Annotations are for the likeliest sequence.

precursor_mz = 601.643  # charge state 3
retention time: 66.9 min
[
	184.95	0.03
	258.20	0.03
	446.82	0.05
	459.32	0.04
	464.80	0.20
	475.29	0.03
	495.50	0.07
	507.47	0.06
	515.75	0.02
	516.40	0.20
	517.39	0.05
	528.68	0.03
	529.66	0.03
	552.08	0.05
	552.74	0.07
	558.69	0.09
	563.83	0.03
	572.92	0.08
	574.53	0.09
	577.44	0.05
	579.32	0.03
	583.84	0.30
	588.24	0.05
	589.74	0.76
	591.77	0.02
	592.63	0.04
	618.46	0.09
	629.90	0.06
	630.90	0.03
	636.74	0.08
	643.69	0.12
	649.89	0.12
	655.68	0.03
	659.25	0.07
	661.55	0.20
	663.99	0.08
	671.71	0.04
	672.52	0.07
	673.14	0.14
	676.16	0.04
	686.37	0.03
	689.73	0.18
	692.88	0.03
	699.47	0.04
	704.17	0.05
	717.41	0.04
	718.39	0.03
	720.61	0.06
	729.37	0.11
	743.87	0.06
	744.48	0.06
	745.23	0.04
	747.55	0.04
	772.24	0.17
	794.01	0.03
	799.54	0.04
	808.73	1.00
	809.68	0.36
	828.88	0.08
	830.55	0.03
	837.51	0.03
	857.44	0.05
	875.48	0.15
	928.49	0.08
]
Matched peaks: y5 618.46; y7 875.48; y8++ 516.40; y9++ 572.92; y11++ 673.14; y13++ 794.01; y14++ 837.51; y14+++ 558.69; b4 459.32; b5 588.24; b6 659.25; b8 928.49; b8++ 464.80; b11++ 643.69; b14++ 828.88; y12++ or y6-H2O 729.37; b7 or b13++ 772.24
Match: (+42.01)-SSELEALRQETEQLK (confidence 99%)
Mods: acetylation on the N-terminus
Elemental formula: C75H127N21O30
Matched intensity: 27%
Backbone bonds with an ion: 10 of 14
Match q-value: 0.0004
Stretches of unproven order: E3-L4, Q9-E10, E12-L14

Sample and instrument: The analysed material came from Magallana gigas. Experimental condition: material: gill mitochondria. The enzyme used for digestion was trypsin. Peptides were fragmented with CID. Fragment tolerance: 0.5 m/z.